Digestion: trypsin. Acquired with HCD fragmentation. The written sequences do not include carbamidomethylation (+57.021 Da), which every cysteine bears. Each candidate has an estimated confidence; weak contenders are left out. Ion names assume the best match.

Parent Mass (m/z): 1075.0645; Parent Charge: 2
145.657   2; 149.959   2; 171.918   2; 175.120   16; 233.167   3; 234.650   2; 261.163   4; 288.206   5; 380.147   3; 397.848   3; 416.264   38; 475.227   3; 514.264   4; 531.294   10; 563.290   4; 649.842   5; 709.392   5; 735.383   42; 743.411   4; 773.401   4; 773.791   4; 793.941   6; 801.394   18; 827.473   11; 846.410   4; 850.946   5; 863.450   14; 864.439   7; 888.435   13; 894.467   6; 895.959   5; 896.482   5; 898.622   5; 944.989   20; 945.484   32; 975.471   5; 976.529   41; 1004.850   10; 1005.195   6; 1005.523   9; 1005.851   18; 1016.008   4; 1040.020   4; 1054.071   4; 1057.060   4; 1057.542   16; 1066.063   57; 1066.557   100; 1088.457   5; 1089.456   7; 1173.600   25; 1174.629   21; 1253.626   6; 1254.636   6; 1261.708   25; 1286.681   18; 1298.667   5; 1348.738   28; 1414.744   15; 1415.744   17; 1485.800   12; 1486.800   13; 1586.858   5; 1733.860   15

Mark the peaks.
175.120: y1 +R; 288.206: y2 +L; 416.264: y3 +Q; 531.294: y4 +D; 735.383: y6 +GF; 863.450: y7 +Q; 976.529: y8 +L; 1261.708: y11 +SVV; 1348.738: y12 +S; 1485.800: y13 +H; 743.411: y13^2+; 1586.858: y14 +T; 850.946: y15^2+ +N; 894.467: y16^2+ +S; 944.989: y17^2+ +T; 261.163: b2 +IF; 563.290: b5 +TSN; 801.394: b7 +TH; 888.435: b8 +S; 975.471: b9 +S; 1173.600: b11 +VV; 1286.681: b12 +L; 1414.744: b13 +Q; 1733.860: b16 +GFD; 514.264: y4-NH3; 846.410: y7-NH3; 233.167: a2; 773.401: a7; 1066.063: p-H2O^2+; 1066.557: p-NH3^2+; 945.484: y17^2+ M+1; 1415.744: b13 M+1; 1486.800: y13 M+1

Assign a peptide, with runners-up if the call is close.
- IFTSNTHSSVVLQGFDQLR (confident, 99%)

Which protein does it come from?
Kelch-like protein 13 (KLHL13, Q9P2N7), residues 68 to 86.

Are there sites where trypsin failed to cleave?
Count: 0.